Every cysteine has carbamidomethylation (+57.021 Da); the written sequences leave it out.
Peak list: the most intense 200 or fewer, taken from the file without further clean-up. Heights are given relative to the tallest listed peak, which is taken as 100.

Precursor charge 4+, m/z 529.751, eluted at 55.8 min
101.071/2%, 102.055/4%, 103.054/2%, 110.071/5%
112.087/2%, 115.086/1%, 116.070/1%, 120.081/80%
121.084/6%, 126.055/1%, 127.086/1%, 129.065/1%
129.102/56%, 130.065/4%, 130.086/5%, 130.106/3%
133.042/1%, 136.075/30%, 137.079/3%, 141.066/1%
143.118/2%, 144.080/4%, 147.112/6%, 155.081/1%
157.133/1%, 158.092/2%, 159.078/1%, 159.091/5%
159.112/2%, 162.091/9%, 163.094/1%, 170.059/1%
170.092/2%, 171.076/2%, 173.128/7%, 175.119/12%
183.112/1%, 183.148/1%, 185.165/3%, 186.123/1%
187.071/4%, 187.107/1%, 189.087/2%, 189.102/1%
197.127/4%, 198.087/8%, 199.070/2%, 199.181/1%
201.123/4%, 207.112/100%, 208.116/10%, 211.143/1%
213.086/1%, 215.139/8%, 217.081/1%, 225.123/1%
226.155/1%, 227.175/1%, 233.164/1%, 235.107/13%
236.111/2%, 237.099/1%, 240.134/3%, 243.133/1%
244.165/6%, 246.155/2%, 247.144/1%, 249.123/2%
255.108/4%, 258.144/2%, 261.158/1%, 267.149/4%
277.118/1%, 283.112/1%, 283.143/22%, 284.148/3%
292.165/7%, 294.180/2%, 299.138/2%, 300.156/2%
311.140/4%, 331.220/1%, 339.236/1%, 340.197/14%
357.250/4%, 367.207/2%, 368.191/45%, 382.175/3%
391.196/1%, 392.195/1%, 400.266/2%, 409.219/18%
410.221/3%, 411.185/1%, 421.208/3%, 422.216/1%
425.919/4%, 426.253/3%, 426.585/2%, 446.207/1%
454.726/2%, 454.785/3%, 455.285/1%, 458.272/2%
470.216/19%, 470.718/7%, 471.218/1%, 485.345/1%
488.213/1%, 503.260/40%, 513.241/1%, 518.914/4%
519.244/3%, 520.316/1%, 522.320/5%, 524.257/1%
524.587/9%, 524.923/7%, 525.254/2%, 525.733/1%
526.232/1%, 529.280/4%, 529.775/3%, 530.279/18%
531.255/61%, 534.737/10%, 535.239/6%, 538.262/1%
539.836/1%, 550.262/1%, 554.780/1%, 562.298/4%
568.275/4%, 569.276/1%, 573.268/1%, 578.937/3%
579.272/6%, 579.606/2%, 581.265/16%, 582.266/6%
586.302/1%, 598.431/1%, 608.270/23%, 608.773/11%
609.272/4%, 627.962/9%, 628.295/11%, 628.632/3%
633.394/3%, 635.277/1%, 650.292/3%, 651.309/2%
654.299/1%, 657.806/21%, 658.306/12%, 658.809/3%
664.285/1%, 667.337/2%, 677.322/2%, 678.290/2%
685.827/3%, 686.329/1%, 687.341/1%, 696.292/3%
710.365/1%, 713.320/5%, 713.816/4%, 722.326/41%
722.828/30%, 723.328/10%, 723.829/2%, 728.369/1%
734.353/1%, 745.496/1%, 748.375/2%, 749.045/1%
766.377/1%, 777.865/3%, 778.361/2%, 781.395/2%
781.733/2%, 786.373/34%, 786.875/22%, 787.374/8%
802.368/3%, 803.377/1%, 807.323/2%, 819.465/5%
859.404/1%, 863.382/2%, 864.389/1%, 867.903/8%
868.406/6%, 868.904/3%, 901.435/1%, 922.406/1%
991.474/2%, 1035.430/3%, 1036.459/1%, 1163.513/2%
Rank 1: SFFYKEVFESRN(deam)GDYAR (prob. 99%)
Formula: C97H134N24O30; Calculated monoisotopic mass: 2114.9698 Da; Bonds covered: 13 of 16; Organism: Homo sapiens; Precursor neutral mass: 2114.975 Da; Residues whose order the peaks leave open: S1-F2, S10-R11, G13-D14
Explained peaks: 102.055 -> imm E | 112.087 -> imm R-NH3 | 120.081 -> imm F | 121.084 -> imm F isotope | 136.075 -> imm Y | 137.079 -> imm Y isotope | 158.092 -> y1-NH3 | 175.119 -> y1 | 189.087 -> int. ES-CO | 199.070 -> int. ES-H2O | 207.112 -> a2 | 208.116 -> a2 isotope | 217.081 -> int. ES | 235.107 -> b2 | 236.111 -> b2 isotope | 240.134 -> int. KE-H2O | 246.155 -> y2 | 247.144 -> int. VF | 249.123 -> int. FE-CO | 258.144 -> int. KE | 277.118 -> int. FE | 283.143 -> int. FY-CO | 284.148 -> int. FY-CO isotope | 292.165 -> int. YK | 311.140 -> int. FY | 382.175 -> b3 | 392.195 -> y3-NH3 | 409.219 -> y3 | 410.221 -> y3 isotope | 421.208 -> int. YKE | 470.216 -> y8++ | 470.718 -> y8++ isotope | 471.218 -> y8++ 2nd isotope | 524.587 -> y13+++ | 524.923 -> y13+++ isotope | 525.254 -> y13+++ 2nd isotope | 525.733 -> y9-H2O++ | 526.232 -> y9-H2O++ isotope | 534.737 -> y9++ | 535.239 -> y9++ isotope | 568.275 -> int. FYKE | 569.276 -> int. FYKE isotope | 578.937 -> y14+++ | 579.272 -> y14+++ isotope | 579.606 -> y14+++ 2nd isotope | 581.265 -> y5 | 582.266 -> y5 isotope | 586.302 -> int. FFYK | 608.270 -> y10++ | 608.773 -> y10++ isotope | 609.272 -> y10++ 2nd isotope | 627.962 -> y15+++ | 628.295 -> y15+++ isotope | 628.632 -> y15+++ 2nd isotope | 657.806 -> y11++ | 658.306 -> y11++ isotope | 658.809 -> y11++ 2nd isotope | 696.292 -> y6 | 713.320 -> y12-H2O++ | 713.816 -> y12-H2O++ isotope | 722.326 -> y12++ | 722.828 -> y12++ isotope | 723.328 -> y12++ 2nd isotope | 723.829 -> y12++ 3rd isotope | 777.865 -> y13-NH3++ | 778.361 -> y13-NH3++ isotope | 786.373 -> y13++ | 786.875 -> y13++ isotope | 787.374 -> y13++ 2nd isotope | 802.368 -> b6 | 803.377 -> b6 isotope | 867.903 -> y14++ | 868.406 -> y14++ isotope | 868.904 -> y14++ 2nd isotope | 901.435 -> b7 | 922.406 -> y8-NH3

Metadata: The sample material stems from Homo sapiens. Conditions of this sample: material: ejaculated spermatozoa. Cleavage enzyme: trypsin. MS/MS fragmentation: HCD.